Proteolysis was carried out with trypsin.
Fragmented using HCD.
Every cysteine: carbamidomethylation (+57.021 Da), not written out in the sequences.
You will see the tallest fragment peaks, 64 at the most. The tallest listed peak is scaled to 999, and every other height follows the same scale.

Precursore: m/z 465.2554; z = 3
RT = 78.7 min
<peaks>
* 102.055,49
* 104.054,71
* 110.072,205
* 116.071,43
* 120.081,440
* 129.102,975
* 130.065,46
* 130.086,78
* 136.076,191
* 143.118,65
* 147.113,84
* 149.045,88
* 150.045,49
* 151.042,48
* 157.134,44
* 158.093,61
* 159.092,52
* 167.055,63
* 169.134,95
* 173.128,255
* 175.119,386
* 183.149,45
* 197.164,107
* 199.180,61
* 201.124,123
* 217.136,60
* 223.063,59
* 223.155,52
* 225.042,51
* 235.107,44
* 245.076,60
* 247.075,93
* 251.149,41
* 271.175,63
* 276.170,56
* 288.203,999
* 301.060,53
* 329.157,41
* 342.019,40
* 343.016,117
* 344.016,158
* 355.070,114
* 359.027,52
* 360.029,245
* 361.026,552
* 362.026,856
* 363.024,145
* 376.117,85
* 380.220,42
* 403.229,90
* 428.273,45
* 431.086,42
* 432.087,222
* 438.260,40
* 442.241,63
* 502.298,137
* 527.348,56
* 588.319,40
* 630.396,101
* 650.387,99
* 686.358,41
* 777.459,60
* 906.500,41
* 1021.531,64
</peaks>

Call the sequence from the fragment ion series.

The neutral mass calculated from the precursor m/z 465.2554 and charge 3+ is 1392.744 Da.

From a start of water plus a proton (19.018), the y ions read from the C-terminal end:
y1 175.119: +156.101 = R
y2 288.203: +113.084 = L/I
y3 403.229: +115.026 = D
y4 502.298: +99.069 = V
y5 630.396: +128.098 = K
y6 777.459: +147.063 = F
y7 906.500: +129.041 = E
y8 1021.531: +115.031 = D
Whole peptide (MH+) minus the last y ion: 372.22 = a stretch that the mass alone does not identify

What the steps support is <372.22>DEFKVDLR; they leave the rest open. Any L could be I.

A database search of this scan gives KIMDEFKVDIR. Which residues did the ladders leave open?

372.22 = KIM (calculated 372.220)
Whole peptide: calculated 1392.744 Da, measured 1392.744.

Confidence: 0.99
Peaks accounted for: 288.203 (y2), 120.081 (imm(F)), 175.119 (y1), 502.298 (y4), 630.396 (y5), 403.229 (y3), 376.117 (internal-MDE), 104.054 (imm(M)), 1021.531 (y8), 271.175 (y2-NH3), 158.093 (y1-NH3), 777.459 (y6), 102.055 (imm(E)), 906.500 (y7)